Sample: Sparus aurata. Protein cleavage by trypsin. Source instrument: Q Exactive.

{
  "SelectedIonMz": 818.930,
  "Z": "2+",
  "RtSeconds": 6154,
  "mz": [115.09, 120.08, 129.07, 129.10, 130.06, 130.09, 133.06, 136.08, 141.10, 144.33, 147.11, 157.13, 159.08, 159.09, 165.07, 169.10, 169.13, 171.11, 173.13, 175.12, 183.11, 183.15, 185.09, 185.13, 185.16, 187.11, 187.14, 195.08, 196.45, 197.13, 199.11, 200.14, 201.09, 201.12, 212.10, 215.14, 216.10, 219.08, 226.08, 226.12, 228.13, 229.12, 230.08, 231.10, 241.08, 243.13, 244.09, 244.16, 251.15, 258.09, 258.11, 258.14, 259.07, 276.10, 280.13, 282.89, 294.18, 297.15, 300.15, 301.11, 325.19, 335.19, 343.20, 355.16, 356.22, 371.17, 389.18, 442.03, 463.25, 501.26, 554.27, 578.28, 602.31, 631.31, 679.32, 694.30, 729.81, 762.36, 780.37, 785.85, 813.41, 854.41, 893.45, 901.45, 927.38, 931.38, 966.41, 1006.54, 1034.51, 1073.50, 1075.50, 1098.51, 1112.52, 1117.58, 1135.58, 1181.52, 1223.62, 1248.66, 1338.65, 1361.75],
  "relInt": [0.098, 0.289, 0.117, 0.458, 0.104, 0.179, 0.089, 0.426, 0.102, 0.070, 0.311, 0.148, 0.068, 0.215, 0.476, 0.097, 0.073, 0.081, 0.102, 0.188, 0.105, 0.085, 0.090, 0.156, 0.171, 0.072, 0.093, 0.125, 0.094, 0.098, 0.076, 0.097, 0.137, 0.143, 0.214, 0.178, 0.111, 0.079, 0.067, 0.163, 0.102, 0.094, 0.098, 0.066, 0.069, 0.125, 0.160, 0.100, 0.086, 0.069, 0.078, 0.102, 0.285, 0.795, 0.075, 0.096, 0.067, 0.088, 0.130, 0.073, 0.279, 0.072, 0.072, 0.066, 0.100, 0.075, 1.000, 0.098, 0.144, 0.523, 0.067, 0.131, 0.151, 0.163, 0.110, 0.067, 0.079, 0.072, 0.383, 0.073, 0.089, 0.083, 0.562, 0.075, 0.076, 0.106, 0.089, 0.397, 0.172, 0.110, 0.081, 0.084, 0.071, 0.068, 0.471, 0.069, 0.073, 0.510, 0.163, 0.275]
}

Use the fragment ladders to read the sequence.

The precursor sits at m/z 818.930 with charge 2+, so the neutral mass is 1635.845 Da.

y-ion series, C-terminus onward, starting at 19.018 (water plus a proton):
y1 147.11: +128.09 = K
y3 335.19: +188.08 = a gap, perhaps G + M, or S + T
y4 463.25: +128.06 = Q
y5 578.28: +115.03 = D
y6 679.32: +101.04 = T
y7 780.37: +101.05 = T
y8 893.45: +113.08 = L/I
y9 1006.54: +113.09 = L/I
y10 1135.58: +129.04 = E
y11 1248.66: +113.08 = L/I
y12 1361.75: +113.09 = L/I
From the last y ion to the whole peptide (MH+): 275.10 = a gap, perhaps M(+15.99) + Q

We read the b series from the N-terminus, starting from a proton (1.007):
b2 276.10: +275.09 = a gap, perhaps M(+15.99) + Q
b3 389.18: +113.08 = L/I
b5 631.31: +242.13 = a gap, perhaps E + L/I, or K + N

The steps fix {275.09}LLELLTTDQ{188.08}K, where a mass stands for residues that they leave open. Leu and Ile weigh the same, so both are written L.

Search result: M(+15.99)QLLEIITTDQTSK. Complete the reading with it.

275.09 = M(+15.99)Q (calculated 275.094)
188.08 = TS (calculated 188.080)
Total: 1635.839 Da calculated, 1635.845 Da from the precursor.

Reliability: near certain, 99%
Ion assignments: 389.18 (b3) | 276.10 (b2) | 893.45 (y8) | 1248.66 (y11) | 1135.58 (y10) | 129.10 (y1-18) | 1006.54 (y9) | 780.37 (y7) | 147.11 (y1) | 259.07 (b2-17) | 325.19 (b3-64) | 1361.75 (y12) | 212.10 (b2-64) | 130.09 (y1-17) | 631.31 (b5) | 463.25 (y4) | 578.28 (y5) | 679.32 (y6) | 356.22 (int. LLE) | 371.17 (b3-18) | 335.19 (y3) | 762.36 (y7-18) | 258.09 (b2-18) | 1117.58 (y10-18)